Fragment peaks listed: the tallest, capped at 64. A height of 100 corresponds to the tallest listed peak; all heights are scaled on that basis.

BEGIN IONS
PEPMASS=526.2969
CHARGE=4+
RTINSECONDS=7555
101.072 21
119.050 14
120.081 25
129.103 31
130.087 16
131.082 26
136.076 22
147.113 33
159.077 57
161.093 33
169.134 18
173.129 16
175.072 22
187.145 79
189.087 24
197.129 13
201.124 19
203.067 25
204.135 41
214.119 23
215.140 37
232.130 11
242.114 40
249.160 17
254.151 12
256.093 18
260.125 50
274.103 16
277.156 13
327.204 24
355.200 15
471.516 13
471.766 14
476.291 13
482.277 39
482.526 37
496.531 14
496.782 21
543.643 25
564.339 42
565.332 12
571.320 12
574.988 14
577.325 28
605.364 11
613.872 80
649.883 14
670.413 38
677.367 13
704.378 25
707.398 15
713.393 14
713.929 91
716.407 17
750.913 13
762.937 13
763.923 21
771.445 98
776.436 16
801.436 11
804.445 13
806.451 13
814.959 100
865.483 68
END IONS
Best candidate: TGTLTSDSLVVRGVAGLRDGK (prob. 99%)
Calculated mass: 2101.1491 Da
Precursor error: +4.4 ppm
Cleavages seen: 12 of 20
Protein match: Endoplasmic reticulum transmembrane helix translocase (ATP13A1, Q9HD20)
Organism: Homo sapiens
Neutral mass: 2101.158 Da
Residues the ladder does not order: T1-G2, V11-V14, A15-D19
Peak annotations: y(1) at 147.113, y(2) at 204.135, y(7) at 716.407, y(11)++ at 564.339, y(12)++ at 613.872, y(13)++ at 670.413, y(14)++ at 713.929, y(14)+++ at 476.291, y(15)++ at 771.445, y(16)++ at 814.959, y(16)+++ at 543.643, y(17)++ at 865.483, y(17)+++ at 577.325, b(2) at 159.077, b(3) at 260.125, y(1)-H2O at 129.103, y(1)-NH3 at 130.087, y(5)-NH3 at 571.320, y(12)-NH3++ at 605.364, y(15)-NH3++ at 762.937, y(16)-NH3++ at 806.451, b(3)-H2O at 242.114, b(4)-H2O at 355.200, a(2) at 131.082, a(3) at 232.130, int(TS-CO) at 161.093, int(SL-CO) at 173.129, int(SD-CO) at 175.072, int(TL-CO) at 187.145, int(TS) at 189.087, int(TL-H2O) at 197.129, int(SL) at 201.124, int(SD) at 203.067, int(TL) at 215.140

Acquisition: The specimen is from Homo sapiens. Conditions of this sample: material: colorectal tissue, microdissected cells (FFPE); clinical group: cancer. Enzymatic digestion was performed using trypsin. Frag. method: HCD.